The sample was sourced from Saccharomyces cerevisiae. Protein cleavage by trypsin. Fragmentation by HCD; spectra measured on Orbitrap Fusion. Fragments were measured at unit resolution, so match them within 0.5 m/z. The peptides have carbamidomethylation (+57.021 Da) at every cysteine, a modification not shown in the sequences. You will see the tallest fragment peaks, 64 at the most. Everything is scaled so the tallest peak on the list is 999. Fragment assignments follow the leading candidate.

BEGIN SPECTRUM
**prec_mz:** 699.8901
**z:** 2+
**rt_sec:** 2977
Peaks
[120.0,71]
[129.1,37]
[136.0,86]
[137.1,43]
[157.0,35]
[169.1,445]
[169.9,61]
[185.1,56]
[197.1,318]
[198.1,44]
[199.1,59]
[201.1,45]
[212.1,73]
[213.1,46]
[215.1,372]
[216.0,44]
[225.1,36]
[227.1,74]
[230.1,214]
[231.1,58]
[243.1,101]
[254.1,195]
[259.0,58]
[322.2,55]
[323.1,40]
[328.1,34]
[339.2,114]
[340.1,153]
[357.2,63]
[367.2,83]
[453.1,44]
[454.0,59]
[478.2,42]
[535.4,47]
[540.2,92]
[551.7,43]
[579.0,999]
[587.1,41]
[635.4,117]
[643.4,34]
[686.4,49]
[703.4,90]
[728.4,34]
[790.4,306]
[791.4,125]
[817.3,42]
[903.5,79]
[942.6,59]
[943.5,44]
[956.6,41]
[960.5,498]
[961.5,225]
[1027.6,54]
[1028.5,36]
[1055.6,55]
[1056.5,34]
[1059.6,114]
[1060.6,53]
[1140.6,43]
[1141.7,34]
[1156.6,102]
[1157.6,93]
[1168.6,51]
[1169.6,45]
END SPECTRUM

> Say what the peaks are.
212.1: y2, 540.2: y5, 703.4: y6, 790.4: y7, 903.5: y8, 960.5: y9, 1059.6: y10, 1156.6: y11, 579.0: y11++, 635.4: y12++, 243.1: b2, 686.4: y6-NH3, 942.6: y9-H2O, 225.1: b2-H2O, 478.2: b5-H2O, 215.1: a2, 340.1: y3 or b3, 136.0: imm. Y, 791.4: y7 iso1, 961.5: y9 iso1, 1060.6: y10 iso1, 1157.6: y11 iso1

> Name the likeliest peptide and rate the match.
EIPVGISYSIQGK(+8)
Match confidence: 0.99

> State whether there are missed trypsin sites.
Zero missed sites.

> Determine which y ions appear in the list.
y2, y5, y6, y7, y8, y9, y10, y11 and y12.

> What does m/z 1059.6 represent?
m/z 1059.6 is labelled y10, which refers to the last 10 residues (VGISYSIQGK), charge 1+.

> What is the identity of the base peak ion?
m/z 579.0 is labelled y11++, which refers to the last 11 residues (PVGISYSIQGK), charge 2+.